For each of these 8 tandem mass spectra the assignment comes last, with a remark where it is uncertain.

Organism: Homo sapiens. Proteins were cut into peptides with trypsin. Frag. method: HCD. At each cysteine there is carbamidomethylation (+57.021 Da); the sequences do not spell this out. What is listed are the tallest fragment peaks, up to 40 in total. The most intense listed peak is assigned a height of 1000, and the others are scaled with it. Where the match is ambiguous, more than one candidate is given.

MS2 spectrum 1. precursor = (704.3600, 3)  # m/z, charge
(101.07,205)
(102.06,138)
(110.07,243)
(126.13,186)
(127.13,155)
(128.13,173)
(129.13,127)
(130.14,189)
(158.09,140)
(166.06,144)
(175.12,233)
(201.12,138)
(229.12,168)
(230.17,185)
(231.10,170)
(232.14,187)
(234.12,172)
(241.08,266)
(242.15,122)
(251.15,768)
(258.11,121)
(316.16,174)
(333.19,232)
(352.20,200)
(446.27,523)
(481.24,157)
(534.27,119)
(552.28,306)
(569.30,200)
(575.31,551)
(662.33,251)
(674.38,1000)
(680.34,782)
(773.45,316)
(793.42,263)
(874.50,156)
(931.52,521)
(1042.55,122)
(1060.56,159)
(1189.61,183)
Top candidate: LHTEAQIQ[+0.9840]EEGTVVELTGR
Probability correct: 70%
Also possible: LHTEAQIQEEGTVVELTGR with an M+1 precursor 30%
Either deamidation, or the instrument picked a heavier isotope.
Labelled peaks, taking the likeliest candidate:
| m/z | ion |
|---|---|
| 175.12 | y1 +R |
| 232.14 | y2 +G |
| 333.19 | y3 +T |
| 446.27 | y4 +L |
| 575.31 | y5 +E |
| 674.38 | y6 +V |
| 773.45 | y7 +V |
| 874.50 | y8 +T |
| 931.52 | y9 +G |
| 1060.56 | y10 +E |
| 1189.61 | y11 +E |
| 251.15 | b2 +LH |
| 352.20 | b3 +T |
| 481.24 | b4 +E |
| 552.28 | b5 +A |
| 680.34 | b6 +Q |
| 793.42 | b7 +I |
| 158.09 | y1-NH3 |
| 316.16 | y3-NH3 |
| 1042.55 | y10-H2O |
| 534.27 | b5-H2O |
| 662.33 | b6-H2O |
| 201.12 | int(TV) |
| 229.12 | int(VE) |
| 231.10 | int(TE) |
| 242.15 | int(QI) |
| 101.07 | immonium Q |
| 102.06 | immonium E |
| 110.07 | immonium H |

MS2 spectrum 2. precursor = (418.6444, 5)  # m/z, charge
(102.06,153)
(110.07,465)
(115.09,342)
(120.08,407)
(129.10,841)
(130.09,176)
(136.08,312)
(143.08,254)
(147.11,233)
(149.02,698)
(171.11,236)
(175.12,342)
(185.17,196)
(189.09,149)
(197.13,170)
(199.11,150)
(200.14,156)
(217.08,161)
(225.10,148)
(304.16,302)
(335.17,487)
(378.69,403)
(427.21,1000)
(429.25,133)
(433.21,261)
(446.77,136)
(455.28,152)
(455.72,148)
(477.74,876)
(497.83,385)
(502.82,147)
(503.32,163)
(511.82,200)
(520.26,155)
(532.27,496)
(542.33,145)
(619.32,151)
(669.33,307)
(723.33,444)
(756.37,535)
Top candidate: AATKKPVVNIITPSHVEER
Probability correct: 99%
Modified residues: none | Calculated monoisotopic mass: 2088.1691 Da | Bond coverage: 11 of 18
Labelled peaks:
| m/z | ion |
|---|---|
| 175.12 | y1 +R |
| 304.16 | y2 +E |
| 433.21 | y3 +E |
| 532.27 | y4 +V |
| 669.33 | y5 +H |
| 335.17 | y5(2+) |
| 756.37 | y6 +S |
| 378.69 | y6(2+) |
| 427.21 | y7(2+) +P |
| 477.74 | y8(2+) +T |
| 143.08 | b2 +AA |
| 455.28 | b9(2+) |
| 511.82 | b10(2+) +I |
| 446.77 | b9-NH3(2+) |
| 502.82 | b10-H2O(2+) |
| 115.09 | a2 |
| 171.11 | int(TP-CO) |
| 197.13 | int(PV) |
| 199.11 | int(TP) |
| 225.10 | int(SH) |
| 102.06 | immonium E |
| 110.07 | immonium H |
| 503.32 | b10-H2O(2+) isotope |

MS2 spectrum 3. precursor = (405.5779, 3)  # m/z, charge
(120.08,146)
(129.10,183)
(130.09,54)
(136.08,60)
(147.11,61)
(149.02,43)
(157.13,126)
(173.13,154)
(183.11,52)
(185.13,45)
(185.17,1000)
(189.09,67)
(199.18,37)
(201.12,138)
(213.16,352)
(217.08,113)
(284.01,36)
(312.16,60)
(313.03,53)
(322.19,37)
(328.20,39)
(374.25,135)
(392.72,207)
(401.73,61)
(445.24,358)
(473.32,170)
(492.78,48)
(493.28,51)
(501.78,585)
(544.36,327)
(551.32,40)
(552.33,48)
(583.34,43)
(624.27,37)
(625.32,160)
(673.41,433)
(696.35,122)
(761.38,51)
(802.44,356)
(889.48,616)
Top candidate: LVLSEEAVRAK
Probability correct: 99%
Modified residues: none | Calculated monoisotopic mass: 1213.7030 Da | Bond coverage: 9 of 10
Labelled peaks:
| m/z | ion |
|---|---|
| 147.11 | y1 +K |
| 374.25 | y3 +RA |
| 473.32 | y4 +V |
| 544.36 | y5 +A |
| 673.41 | y6 +E |
| 802.44 | y7 +E |
| 401.73 | y7(2+) |
| 889.48 | y8 +S |
| 445.24 | y8(2+) |
| 501.78 | y9(2+) +L |
| 551.32 | y10(2+) +V |
| 213.16 | b2 +LV |
| 129.10 | y1-H2O |
| 130.09 | y1-NH3 |
| 201.12 | y2-NH3 |
| 328.20 | y6-H2O(2+) |
| 392.72 | y7-H2O(2+) |
| 492.78 | y9-H2O(2+) |
| 493.28 | y9-NH3(2+) |
| 185.17 | a2 |
| 189.09 | int(SE-CO) |
| 217.08 | int(SE) |

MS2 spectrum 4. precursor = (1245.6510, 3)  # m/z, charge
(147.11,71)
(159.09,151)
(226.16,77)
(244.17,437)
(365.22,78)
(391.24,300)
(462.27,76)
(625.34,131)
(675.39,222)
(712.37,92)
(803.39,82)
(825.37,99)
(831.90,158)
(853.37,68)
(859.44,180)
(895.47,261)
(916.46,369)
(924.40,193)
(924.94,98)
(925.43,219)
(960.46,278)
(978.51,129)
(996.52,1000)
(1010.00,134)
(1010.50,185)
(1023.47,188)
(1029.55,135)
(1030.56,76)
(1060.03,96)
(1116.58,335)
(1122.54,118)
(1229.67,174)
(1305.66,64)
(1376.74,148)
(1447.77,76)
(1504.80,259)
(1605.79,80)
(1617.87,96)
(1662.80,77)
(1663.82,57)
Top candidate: PPAVGGPVGYTPPDGGWGWAVVIGAFISIGFSYAFPK
Probability correct: 99%
Modified residues: none | Calculated monoisotopic mass: 3733.8973 Da | Bond coverage: 22 of 36
Labelled peaks:
| m/z | ion |
|---|---|
| 147.11 | y1 +K |
| 244.17 | y2 +P |
| 391.24 | y3 +F |
| 462.27 | y4 +A |
| 625.34 | y5 +Y |
| 712.37 | y6 +S |
| 859.44 | y7 +F |
| 916.46 | y8 +G |
| 1029.55 | y9 +I |
| 1116.58 | y10 +S |
| 1229.67 | y11 +I |
| 1376.74 | y12 +F |
| 1447.77 | y13 +A |
| 1504.80 | y14 +G |
| 1617.87 | y15 +I |
| 365.22 | b4 |
| 675.39 | b8 |
| 895.47 | b10 +GY |
| 996.52 | b11 +T |
| 1305.66 | b14 +PPD |
| 1605.79 | b17 +GGW |
| 1662.80 | b18 +G |
| 226.16 | y2-H2O |
| 978.51 | b11-H2O |
| 159.09 | immonium W |

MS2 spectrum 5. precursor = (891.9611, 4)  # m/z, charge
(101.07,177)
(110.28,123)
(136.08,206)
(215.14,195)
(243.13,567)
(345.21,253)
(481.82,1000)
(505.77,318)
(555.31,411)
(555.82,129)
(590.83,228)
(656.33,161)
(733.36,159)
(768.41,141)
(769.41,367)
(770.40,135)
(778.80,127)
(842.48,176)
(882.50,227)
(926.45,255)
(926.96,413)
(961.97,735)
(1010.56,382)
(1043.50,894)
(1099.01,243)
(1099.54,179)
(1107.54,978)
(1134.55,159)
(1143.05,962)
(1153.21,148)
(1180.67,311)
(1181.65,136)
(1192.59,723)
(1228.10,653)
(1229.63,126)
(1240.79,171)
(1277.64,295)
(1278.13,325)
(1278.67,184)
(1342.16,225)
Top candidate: LEIGQDLIQVAVAQYADTVRPEFYFNTHPTK with an M+1 precursor
Probability correct: 90%
Modified residues: none | Calculated monoisotopic mass: 3562.8096 Da | Bond coverage: 13 of 30
Labelled peaks:
| m/z | ion |
|---|---|
| 345.21 | y3 +PTK |
| 926.45 | y15(2+) |
| 961.97 | y16(2+) +A |
| 1043.50 | y17(2+) +Y |
| 1107.54 | y18(2+) +Q |
| 1143.05 | y19(2+) +A |
| 1192.59 | y20(2+) +V |
| 1228.10 | y21(2+) +A |
| 1277.64 | y22(2+) +V |
| 243.13 | b2 +LE |
| 656.33 | b6 |
| 769.41 | b7 +L |
| 882.50 | b8 +I |
| 1010.56 | b9 +Q |
| 1180.67 | b11 +VA |
| 1099.01 | y18-NH3(2+) |
| 1134.55 | y19-NH3(2+) |
| 215.14 | a2 |
| 101.07 | immonium Q |
| 136.08 | immonium Y |
| 926.96 | y15(2+) isotope |

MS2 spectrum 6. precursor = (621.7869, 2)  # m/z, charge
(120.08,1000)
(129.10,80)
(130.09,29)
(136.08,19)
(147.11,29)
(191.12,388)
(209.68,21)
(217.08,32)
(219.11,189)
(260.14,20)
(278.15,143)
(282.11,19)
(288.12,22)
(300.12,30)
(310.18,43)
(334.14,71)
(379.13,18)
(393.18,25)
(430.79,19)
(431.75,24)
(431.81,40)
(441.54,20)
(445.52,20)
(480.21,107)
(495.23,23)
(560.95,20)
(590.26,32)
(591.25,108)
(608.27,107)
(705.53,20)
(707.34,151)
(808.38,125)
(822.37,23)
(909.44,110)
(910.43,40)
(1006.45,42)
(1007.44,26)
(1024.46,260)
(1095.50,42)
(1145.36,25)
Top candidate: FADTTVQSDMK
Probability correct: 99%
Modified residues: none | Calculated monoisotopic mass: 1241.5598 Da | Bond coverage: 10 of 10
Labelled peaks:
| m/z | ion |
|---|---|
| 147.11 | y1 +K |
| 278.15 | y2 +M |
| 393.18 | y3 +D |
| 480.21 | y4 +S |
| 608.27 | y5 +Q |
| 707.34 | y6 +V |
| 808.38 | y7 +T |
| 909.44 | y8 +T |
| 1024.46 | y9 +D |
| 1095.50 | y10 +A |
| 219.11 | b2 +FA |
| 334.14 | b3 +D |
| 129.10 | y1-H2O |
| 130.09 | y1-NH3 |
| 260.14 | y2-H2O |
| 590.26 | y5-H2O |
| 591.25 | y5-NH3 |
| 1006.45 | y9-H2O |
| 191.12 | a2 |
| 217.08 | int(DT) |
| 288.12 | int(ADT) |
| 120.08 | immonium F |

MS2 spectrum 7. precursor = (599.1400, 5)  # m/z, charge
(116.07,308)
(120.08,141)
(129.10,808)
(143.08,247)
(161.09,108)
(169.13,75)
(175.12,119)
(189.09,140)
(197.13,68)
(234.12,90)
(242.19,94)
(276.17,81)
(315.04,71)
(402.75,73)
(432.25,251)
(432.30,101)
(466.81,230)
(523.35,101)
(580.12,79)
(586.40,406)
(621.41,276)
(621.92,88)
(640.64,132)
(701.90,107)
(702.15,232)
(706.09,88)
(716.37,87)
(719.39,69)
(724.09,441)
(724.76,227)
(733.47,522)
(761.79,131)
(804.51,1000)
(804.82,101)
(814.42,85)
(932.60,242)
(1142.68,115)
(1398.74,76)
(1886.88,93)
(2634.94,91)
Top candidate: STMNFKIGGVTERMPTPVIKAFGILKR
Probability correct: 90%
Modified residues: none | Calculated monoisotopic mass: 2990.6562 Da | Bond coverage: 10 of 26
Labelled peaks:
| m/z | ion |
|---|---|
| 175.12 | y1 +R |
| 586.40 | y5 |
| 733.47 | y6 +F |
| 804.51 | y7 +A |
| 402.75 | y7(2+) |
| 932.60 | y8 +K |
| 466.81 | y8(2+) |
| 523.35 | y9(2+) +I |
| 621.41 | y11(2+) +PV |
| 724.09 | y20(3+) |
| 761.79 | y21(3+) +I |
| 189.09 | b2 +ST |
| 161.09 | a2 |
| 169.13 | int(PV-CO) |
| 197.13 | int(PV) |
| 242.19 | int(KI) |
| 276.17 | int(FK) |
| 120.08 | immonium F |

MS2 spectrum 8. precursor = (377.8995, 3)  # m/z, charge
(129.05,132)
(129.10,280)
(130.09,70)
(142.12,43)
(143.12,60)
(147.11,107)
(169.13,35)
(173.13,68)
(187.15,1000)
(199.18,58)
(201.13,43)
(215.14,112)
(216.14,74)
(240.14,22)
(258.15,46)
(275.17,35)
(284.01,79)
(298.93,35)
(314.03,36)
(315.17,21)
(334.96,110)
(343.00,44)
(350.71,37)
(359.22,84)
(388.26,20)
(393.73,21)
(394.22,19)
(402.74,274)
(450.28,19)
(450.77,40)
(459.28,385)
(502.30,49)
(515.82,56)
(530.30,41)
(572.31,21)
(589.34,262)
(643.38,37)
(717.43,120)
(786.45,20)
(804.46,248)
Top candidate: TLLSKSNLQK
Probability correct: 99%
Modified residues: none | Calculated monoisotopic mass: 1130.6659 Da | Bond coverage: 9 of 9
Labelled peaks:
| m/z | ion |
|---|---|
| 147.11 | y1 +K |
| 275.17 | y2 +Q |
| 388.26 | y3 +L |
| 502.30 | y4 +N |
| 589.34 | y5 +S |
| 717.43 | y6 +K |
| 359.22 | y6(2+) |
| 804.46 | y7 +S |
| 402.74 | y7(2+) |
| 459.28 | y8(2+) +L |
| 515.82 | y9(2+) +L |
| 215.14 | b2 +TL |
| 129.10 | y1-H2O |
| 130.09 | y1-NH3 |
| 258.15 | y2-NH3 |
| 572.31 | y5-NH3 |
| 350.71 | y6-NH3(2+) |
| 786.45 | y7-H2O |
| 393.73 | y7-H2O(2+) |
| 394.22 | y7-NH3(2+) |
| 450.28 | y8-H2O(2+) |
| 187.15 | a2 |
| 173.13 | int(LS-CO) |
| 201.13 | int(LS) |
| 216.14 | int(SK) |
| 315.17 | int(SNL) |